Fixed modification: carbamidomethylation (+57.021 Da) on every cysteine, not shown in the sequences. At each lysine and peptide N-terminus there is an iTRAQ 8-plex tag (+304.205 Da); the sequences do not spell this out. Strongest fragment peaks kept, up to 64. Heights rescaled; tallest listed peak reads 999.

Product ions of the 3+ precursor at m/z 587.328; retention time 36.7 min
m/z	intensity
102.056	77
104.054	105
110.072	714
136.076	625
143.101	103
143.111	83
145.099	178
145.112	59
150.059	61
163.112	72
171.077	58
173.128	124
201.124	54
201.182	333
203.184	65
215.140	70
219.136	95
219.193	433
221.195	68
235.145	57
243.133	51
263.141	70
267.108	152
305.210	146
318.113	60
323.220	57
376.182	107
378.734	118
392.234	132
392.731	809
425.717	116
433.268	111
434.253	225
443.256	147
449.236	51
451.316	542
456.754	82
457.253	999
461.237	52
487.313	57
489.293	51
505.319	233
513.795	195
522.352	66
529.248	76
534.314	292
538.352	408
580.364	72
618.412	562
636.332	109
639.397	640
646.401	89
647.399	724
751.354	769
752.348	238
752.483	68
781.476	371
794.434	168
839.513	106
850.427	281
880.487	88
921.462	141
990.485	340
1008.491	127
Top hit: EAMDVASITSK (prob. 0.99)
Molecular formula: C61[13C]14H130N18[15N]2O25S
Calculated mass: 1758.9647 Da
Intensity explained: 33%
Cleavages seen: 9 of 10
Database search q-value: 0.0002
Protein: Replication protein A subunit (C7M84_021125, A0A423SAB9)
Protein positions: 102-112
Observed mass: 1758.962 Da
Labelled peaks:
102.056	77	imm E
104.054	105	imm M
110.072	714	?
136.076	625	?
143.101	103	?
143.111	83	?
145.099	178	?
145.112	59	?
150.059	61	?
163.112	72	?
171.077	58	?
173.128	124	?
201.124	54	?
201.182	333	?
203.184	65	?
215.140	70	?
219.136	95	?
219.193	433	?
221.195	68	?
235.145	57	?
243.133	51	?
263.141	70	?
267.108	152	?
305.210	146	intact tag
318.113	60	AMD internal
323.220	57	?
376.182	107	?
378.734	118	?
392.234	132	?
392.731	809	?
425.717	116	?
433.268	111	?
434.253	225	b1
443.256	147	?
449.236	51	?
451.316	542	y1
456.754	82	?
457.253	999	?
461.237	52	?
487.313	57	?
489.293	51	?
505.319	233	y7++
513.795	195	?
522.352	66	?
529.248	76	?
534.314	292	?
538.352	408	y2
580.364	72	?
618.412	562	?
636.332	109	b3
639.397	640	y3
646.401	89	?
647.399	724	?
751.354	769	b4
752.348	238	?
752.483	68	y4
781.476	371	?
794.434	168	?
839.513	106	y5
850.427	281	b5
880.487	88	precursor++
921.462	141	b6
990.485	340	b7-H2O
1008.491	127	b7

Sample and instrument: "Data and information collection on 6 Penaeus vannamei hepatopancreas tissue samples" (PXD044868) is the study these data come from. Sample species: Penaeus vannamei. The sample: material: hepatopancreas; treatment: white spot syndrome virus infection; time: 12 h post infection. The protease here was trypsin. Recorded on Q Exactive HF.